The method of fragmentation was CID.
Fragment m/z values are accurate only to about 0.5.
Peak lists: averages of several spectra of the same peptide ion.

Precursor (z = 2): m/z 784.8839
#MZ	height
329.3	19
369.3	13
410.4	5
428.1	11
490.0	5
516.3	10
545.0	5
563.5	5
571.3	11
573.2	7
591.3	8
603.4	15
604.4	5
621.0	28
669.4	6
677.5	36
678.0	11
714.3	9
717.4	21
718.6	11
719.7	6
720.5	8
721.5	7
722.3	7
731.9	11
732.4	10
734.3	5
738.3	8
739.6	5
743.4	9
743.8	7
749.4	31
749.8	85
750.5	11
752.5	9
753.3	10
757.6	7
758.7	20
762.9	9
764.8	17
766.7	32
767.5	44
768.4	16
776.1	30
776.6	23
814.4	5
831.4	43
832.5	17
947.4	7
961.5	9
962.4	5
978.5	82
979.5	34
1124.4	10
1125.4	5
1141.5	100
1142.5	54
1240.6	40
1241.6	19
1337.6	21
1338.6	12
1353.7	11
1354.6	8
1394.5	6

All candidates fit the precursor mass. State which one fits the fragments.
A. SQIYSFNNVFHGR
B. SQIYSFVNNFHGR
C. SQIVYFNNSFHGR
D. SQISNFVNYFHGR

Select C (SQIVYFNNSFHGR). Ion matches (b and y): 10 for A, 10 for B, 20 for C and 11 for D.

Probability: 99%
Annotation: y9 (1141.5); y8 (978.5); y9 iso1 (1142.5); y7 (831.4); y10 (1240.6); y11++ (677.5); y8 iso1 (979.5); p-H2O++ (776.1); y10++ (621.0); b11 (1337.6); y6 (717.4); b3 (329.3); y10 iso1 (1241.6); y7 iso1 (832.5); y5 (603.4); y3 (369.3); b11 iso1 (1338.6); y6 iso1 (718.6); b4 (428.1); y9++ (571.3); y11 (1353.7); y4 (516.3); y8-NH3 (961.5); b5 (591.3); y11 iso1 (1354.6); b6-H2O (720.5); b6 (738.3); b5-H2O (573.2); b12 (1394.5); y7-NH3 (814.4); a5 (563.5); b4-H2O (410.4); y8++ (490.0); y8-NH3 iso1 (962.4); y5 iso1 (604.4)